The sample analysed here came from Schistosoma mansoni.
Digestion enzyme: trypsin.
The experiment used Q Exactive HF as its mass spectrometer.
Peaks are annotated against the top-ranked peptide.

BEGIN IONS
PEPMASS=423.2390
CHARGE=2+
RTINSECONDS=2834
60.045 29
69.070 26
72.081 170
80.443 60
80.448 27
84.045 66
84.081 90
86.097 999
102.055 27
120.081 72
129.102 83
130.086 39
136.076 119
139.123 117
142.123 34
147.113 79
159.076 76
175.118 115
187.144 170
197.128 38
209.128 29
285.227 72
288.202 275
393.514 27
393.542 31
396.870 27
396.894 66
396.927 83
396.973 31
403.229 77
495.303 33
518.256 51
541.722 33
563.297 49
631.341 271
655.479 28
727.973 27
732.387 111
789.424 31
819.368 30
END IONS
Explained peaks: {"y1 +R": 175.118, "y2 +L": 288.202, "y3 +D": 403.229, "y4 +D": 518.256, "y5 +L": 631.341, "y6 +T": 732.387, "b2-H2O": 197.128, "a2": 187.144, "imm. L/I": 86.097}
Putative IDs:
  ITLDDLR (0.99)
Chemical formula: C36H64N10O13
Protein's organism: Schistosoma mansoni
Measured neutral mass: 844.463 Da
Stretches of unproven order: none